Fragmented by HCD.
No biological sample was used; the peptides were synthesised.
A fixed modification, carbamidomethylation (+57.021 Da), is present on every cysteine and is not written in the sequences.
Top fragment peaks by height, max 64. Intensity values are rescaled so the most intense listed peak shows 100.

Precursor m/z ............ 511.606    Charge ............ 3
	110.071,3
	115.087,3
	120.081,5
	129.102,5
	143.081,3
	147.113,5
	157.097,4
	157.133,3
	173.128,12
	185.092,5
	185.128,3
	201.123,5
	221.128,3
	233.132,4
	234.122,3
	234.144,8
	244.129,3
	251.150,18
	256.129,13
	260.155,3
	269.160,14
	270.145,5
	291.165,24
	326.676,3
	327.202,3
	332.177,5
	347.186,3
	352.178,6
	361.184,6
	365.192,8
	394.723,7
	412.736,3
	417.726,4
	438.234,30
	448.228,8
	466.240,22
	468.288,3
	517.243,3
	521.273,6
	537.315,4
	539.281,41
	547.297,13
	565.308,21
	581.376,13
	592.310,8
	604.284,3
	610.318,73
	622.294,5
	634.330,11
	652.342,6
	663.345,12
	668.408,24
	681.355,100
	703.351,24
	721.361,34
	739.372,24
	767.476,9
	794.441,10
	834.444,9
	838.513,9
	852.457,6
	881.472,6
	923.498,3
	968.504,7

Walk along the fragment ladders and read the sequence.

With a charge of 3+, the precursor at m/z 511.606 amounts to 1531.796 Da as a neutral molecule.

Starting from water plus a proton (19.018), the y series reads from the C-terminus:
y1 147.113: +128.095 = K
y2 234.144: +87.031 = S
y3 291.165: +57.021 = G
y4 438.234: +147.069 = F
y5 539.281: +101.047 = T
y6 610.318: +71.037 = A
y7 681.355: +71.037 = A
y8 794.441: +113.086 = L/I
y9 881.472: +87.031 = S
y10 968.504: +87.032 = S
Last y -> MH+ (whole peptide): 564.30 = a stretch that the mass alone does not identify

Starting from a proton (1.007), the b series reads from the N-terminus:
b2 251.150: +250.143 = a gap, perhaps H + L/I
b3 365.192: +114.042 = N
b4 466.240: +101.048 = T
b5 565.308: +99.068 = V
b6 652.342: +87.034 = S
b7 739.372: +87.030 = S
b8 852.457: +113.085 = L/I
b9 923.498: +71.041 = A

Result: [250.143]NTVSSLAATFGSK, incomplete where a mass is shown. Any L could be I.

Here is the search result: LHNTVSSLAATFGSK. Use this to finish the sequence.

LH accounts for the 250.143 gap (calc. 250.143).
Total: 1531.799 Da calculated, 1531.796 Da from the precursor.

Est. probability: 0.99
Fragment assignments: {"y7": 681.355, "y6": 610.318, "y5": 539.281, "b7-H2O": 721.361, "y4": 438.234, "b7": 739.372, "y3": 291.165, "b4": 466.240, "b5": 565.308, "b2": 251.150, "b5-H2O": 547.297, "internal TV-CO": 173.128, "y7-H2O": 663.345, "b6-H2O": 634.330, "y8": 794.441, "b8-H2O": 834.444, "y2": 234.144, "b3": 365.192, "b4-H2O": 448.228, "y6-H2O": 592.310, "y10": 968.504, "b8": 852.457, "b6": 652.342, "y5-H2O": 521.273, "y9": 881.472, "b7-H2O^2+": 361.184, "y7-H2O^2+": 332.177, "y1": 147.113, "y5^2+": 270.145, "F immonium": 120.081, "internal TV": 201.123, "y1-H2O": 129.102, "b8-H2O^2+": 417.726, "a5": 537.315, "internal AAT": 244.129, "b3-H2O": 347.186, "internal AA-CO": 115.087, "H immonium": 110.071, "internal LA": 185.128, "b9": 923.498, "internal AA": 143.081, "b6^2+": 326.676, "internal LA-CO": 157.133}